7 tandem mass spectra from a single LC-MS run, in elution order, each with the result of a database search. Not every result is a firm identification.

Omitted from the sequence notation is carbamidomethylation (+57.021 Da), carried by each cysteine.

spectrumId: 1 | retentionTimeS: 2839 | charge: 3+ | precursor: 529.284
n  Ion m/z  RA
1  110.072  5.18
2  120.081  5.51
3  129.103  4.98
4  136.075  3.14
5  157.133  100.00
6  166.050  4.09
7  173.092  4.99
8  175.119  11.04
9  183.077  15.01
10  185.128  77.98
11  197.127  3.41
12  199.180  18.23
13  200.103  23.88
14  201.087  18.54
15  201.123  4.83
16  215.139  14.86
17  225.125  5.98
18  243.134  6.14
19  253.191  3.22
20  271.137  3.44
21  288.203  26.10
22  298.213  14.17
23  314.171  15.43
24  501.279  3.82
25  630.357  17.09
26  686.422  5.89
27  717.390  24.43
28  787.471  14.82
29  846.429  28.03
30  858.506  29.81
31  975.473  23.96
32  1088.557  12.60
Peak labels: 157.133 = a2, 173.092 = internal AE-28, 175.119 = y1, 183.077 = internal AE-18, 185.128 = b2, 201.087 = internal AE, 215.139 = internal EL-28, 225.125 = internal EL-18, 243.134 = internal EL, 298.213 = b3, 314.171 = internal LAE, 630.357 = y5, 717.390 = y6, 846.429 = y7, 975.473 = y8, 1088.557 = y9
Matches:
1) ALLAELEESPEKTR	secure, 99%

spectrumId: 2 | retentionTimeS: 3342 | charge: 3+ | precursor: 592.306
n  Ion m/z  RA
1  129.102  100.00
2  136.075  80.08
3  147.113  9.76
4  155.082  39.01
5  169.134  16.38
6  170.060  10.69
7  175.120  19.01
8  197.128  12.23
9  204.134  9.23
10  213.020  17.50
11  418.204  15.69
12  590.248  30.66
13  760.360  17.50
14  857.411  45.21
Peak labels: 136.075 = immonium Y, 155.082 = internal PG, 169.134 = internal VP-28, 175.120 = y1, 197.128 = internal VP, 418.204 = y4, 590.248 = y6, 760.360 = y8, 857.411 = y9
Matches:
1) LDEKGYIVPGLGDAGDR	probable, 90%

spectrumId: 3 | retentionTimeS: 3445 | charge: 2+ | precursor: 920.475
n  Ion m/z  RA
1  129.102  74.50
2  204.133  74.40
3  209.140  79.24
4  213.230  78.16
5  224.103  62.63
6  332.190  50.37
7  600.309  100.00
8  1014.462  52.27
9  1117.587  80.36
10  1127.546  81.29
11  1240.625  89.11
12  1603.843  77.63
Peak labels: 129.102 = y1-18, 204.133 = y2, 332.190 = y4, 600.309 = y7, 1014.462 = b8, 1127.546 = b9, 1240.625 = b10
Matches:
1) VDDDQRWVILGPNGAGK	probable, 90%

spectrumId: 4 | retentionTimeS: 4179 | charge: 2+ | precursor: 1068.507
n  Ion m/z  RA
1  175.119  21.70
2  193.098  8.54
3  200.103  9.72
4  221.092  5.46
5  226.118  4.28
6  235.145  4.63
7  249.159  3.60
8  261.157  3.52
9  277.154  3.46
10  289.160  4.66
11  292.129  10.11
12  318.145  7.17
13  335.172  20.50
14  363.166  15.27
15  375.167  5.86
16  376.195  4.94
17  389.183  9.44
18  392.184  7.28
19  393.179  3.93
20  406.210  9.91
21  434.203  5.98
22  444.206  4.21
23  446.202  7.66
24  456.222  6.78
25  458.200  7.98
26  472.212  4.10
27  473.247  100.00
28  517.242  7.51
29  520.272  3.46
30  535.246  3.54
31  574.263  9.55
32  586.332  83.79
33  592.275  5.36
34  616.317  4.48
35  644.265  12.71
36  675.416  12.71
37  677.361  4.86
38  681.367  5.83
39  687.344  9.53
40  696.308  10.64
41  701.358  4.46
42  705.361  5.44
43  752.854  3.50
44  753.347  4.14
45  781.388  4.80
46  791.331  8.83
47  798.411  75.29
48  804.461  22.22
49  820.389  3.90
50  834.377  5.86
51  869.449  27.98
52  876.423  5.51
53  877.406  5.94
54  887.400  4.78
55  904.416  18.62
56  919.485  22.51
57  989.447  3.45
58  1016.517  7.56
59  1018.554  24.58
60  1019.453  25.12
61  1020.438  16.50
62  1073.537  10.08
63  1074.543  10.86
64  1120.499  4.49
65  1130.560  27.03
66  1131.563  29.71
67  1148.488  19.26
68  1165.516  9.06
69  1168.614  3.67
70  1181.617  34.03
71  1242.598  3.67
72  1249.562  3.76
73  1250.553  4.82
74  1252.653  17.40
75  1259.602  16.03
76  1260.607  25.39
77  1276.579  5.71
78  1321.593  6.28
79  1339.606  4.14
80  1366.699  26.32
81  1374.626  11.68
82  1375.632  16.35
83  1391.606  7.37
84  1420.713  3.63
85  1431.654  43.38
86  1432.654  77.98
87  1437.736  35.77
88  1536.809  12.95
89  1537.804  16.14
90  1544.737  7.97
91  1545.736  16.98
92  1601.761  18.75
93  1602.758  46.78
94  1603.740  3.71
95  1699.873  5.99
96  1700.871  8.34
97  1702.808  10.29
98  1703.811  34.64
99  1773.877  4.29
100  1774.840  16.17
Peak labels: 175.119 = y1, 193.098 = internal GY-28, 200.103 = b3, 221.092 = internal GY, 289.160 = y2, 292.129 = internal AGY, 335.172 = a4, 363.166 = b4, 376.195 = y3, 393.179 = internal GYAT, 406.210 = a5, 434.203 = b5, 456.222 = y4-17, 473.247 = y4, 517.242 = b6-18, 535.246 = b6, 574.263 = b7-18, 586.332 = y5, 592.275 = b7, 677.361 = a8, 687.344 = b8-18, 701.358 = y6, 705.361 = b8, 781.388 = y7-17, 798.411 = y7, 869.449 = y8, 877.406 = b10, 1016.517 = y9, 1073.537 = y10, 1074.543 = y10 M+1, 1120.499 = b13, 1130.560 = y11, 1131.563 = y11 M+1, 1249.562 = b14-18, 1259.602 = y12, 1374.626 = y13, 1375.632 = y13 M+1, 1431.654 = y14, 1544.737 = y15, 1601.761 = y16, 1702.808 = y17
Matches:
1) AAGYATGLGDEGGFAPDLPSNR	secure, 99%

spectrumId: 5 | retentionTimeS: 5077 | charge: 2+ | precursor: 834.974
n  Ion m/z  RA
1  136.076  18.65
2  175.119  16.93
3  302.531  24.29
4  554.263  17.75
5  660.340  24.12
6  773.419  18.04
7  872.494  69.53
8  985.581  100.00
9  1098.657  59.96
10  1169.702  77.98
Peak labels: 175.119 = y1, 554.263 = b6-17, 660.340 = y7, 773.419 = y8, 872.494 = y9, 985.581 = y10, 1098.657 = y11, 1169.702 = y12
Matches:
1) TGNNLAIIVLAAGQGTR	probable, 90%

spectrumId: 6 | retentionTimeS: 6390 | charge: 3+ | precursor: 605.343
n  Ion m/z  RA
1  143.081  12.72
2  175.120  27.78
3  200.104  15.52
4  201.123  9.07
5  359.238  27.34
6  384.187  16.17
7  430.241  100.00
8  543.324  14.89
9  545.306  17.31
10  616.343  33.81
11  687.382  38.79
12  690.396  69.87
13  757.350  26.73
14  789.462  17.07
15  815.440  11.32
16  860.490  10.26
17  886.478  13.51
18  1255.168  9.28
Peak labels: 143.081 = b2, 175.120 = y1, 200.104 = b3, 201.123 = internal TV, 430.241 = y4, 543.324 = y5, 690.396 = y6, 789.462 = y7, 860.490 = y8
Matches:
1) AAGATVVVGDLAVFLPASR	probable, 90%

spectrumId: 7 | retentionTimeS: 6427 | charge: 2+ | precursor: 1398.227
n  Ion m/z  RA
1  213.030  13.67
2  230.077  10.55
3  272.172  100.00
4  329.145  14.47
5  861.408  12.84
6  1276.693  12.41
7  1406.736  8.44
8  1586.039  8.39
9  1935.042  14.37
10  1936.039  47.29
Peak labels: 230.077 = b2, 272.172 = y2, 329.145 = b3, 861.408 = b8, 1276.693 = y12, 1935.042 = y18
Matches:
1) NDVLAANYPFATIEPNVGVVNLPDPR	uncertain, 60%

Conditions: Taxon: Microbacterium sp. The study examines the proteome of Microbacterium sp. HG3 exposed to 10 µM uranyl nitrate compared with unexposed control cultures. Samples were taken 30 min, 4 h and 24 h after exposure, and spectra were searched against a protein database derived from the strain's complete genome. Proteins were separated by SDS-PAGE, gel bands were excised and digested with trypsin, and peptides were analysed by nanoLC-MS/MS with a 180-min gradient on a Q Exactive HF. The sample: strain: HG3. Enzyme used for proteolysis: trypsin. The instrument was Q Exactive HF.